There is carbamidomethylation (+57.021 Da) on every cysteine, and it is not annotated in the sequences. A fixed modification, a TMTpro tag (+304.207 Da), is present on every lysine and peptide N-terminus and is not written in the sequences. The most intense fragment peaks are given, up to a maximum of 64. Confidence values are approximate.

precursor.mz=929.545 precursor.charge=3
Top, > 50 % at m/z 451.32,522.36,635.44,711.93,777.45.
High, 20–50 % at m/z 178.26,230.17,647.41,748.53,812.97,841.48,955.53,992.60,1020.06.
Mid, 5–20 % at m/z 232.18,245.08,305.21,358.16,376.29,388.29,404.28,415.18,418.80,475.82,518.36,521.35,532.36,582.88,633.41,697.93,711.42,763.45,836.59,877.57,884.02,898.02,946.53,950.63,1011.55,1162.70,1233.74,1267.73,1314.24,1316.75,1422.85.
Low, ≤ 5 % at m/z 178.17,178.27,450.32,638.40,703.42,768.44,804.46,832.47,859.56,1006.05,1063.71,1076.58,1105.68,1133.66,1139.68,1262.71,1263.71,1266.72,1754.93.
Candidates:
1) VKNLTEEMAGLDEIIAK - 99%
Modifications: only the fixed ones | Elemental formula: C105[13C]21H215N23[15N]6O37S | Calculated mass: 2785.6081 Da | Share of listed intensity explained: 82% | Bond coverage: 16 of 16 | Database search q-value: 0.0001 | From protein: Myosin-6 (Myh6, Q02566) | Residues: 977-993
Annotation: 245.08 internal DE, 305.21 tag ion, 358.16 internal LDE, 376.29 a1, 404.28 b1, 415.18 internal GLDE, 418.80 b2^2, 451.32 y1, 475.82 b3^2, 522.36 y2, 532.36 b4^2, 582.88 b5^2, 635.44 y3, 638.40 b6-18^2, 647.41 b6^2, 703.42 b7-17^2, 711.93 b7^2, 748.53 y4, 768.44 b8-18^2, 777.45 b8^2, 804.46 b9-17^2, 812.97 b9^2, 832.47 b10-18^2, 836.59 b2, 841.48 b10^2, 859.56 y5-18, 877.57 y5, 898.02 b11^2, 946.53 b12-18^2, 950.63 b3, 955.53 b12^2, 992.60 y6, 1011.55 b13-17^2, 1020.06 b13^2, 1063.71 b4, 1105.68 y7, 1162.70 y8, 1233.74 y9, 1422.85 b7

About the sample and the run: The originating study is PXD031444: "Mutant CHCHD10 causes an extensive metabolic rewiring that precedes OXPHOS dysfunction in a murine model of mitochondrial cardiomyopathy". The sample was taken from Mus musculus. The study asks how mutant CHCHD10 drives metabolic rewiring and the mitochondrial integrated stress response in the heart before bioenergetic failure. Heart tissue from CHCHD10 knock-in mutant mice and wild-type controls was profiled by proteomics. Peptides were generated by digestion with trypsin. Instrument: Orbitrap Fusion Lumos (fragmentation by HCD).